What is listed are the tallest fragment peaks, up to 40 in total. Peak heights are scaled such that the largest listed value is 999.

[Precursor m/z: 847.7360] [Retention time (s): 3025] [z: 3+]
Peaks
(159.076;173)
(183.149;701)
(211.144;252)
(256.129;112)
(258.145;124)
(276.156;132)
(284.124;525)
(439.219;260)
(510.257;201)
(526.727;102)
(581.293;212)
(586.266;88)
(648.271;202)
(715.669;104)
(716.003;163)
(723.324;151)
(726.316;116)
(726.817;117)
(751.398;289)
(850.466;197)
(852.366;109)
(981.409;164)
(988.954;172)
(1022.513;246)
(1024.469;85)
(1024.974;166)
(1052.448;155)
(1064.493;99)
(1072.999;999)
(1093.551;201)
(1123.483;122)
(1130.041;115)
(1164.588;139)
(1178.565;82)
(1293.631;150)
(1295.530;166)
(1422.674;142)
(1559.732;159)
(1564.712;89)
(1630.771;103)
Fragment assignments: y21^2+ (1072.999) | internal PL-28 (183.149) | b3 (284.124) | y7 (751.398) | y3 (439.219) | internal PL (211.144) | y10 (1022.513) | y5 (581.293) | y11 (1093.551) | y4 (510.257) | y8 (850.466) | a2 (159.076) | y19^2+ (988.954) | y20^2+ M+1 (1024.974) | y15 (1559.732) | y13 (1293.631) | y14 (1422.674) | y12 (1164.588) | y2 (276.156) | y2-18 (258.145) | a3 (256.129) | y16 (1630.771) | y21-17^2+ (1064.493) | internal PASMQA (586.266) | y20^2+ (1024.469)
Interpretation: DAPLPASMQAHEEAAGDVGLAAYEK
Confidence: confident
Chemical formula: C109H169N29O39S | Theoretical neutral mass: 2540.1853 Da | Precursor error: +0.3 ppm | Bonds covered: 17 of 24 | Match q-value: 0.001 | Protein match: Uncharacterized protein (NVIE_010650, A0A060HNZ6) | Protein positions: 72-96 | Precursor neutral mass: 2540.186 Da | Order not fixed by the main ion series: D1-P3, S7-Q9, G16-D17, G19-L20, E24-K25

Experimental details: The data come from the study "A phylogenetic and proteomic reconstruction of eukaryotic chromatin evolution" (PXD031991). The digestion used trypsin. Note that the data were acquired on Orbitrap Fusion Lumos with HCD fragmentation.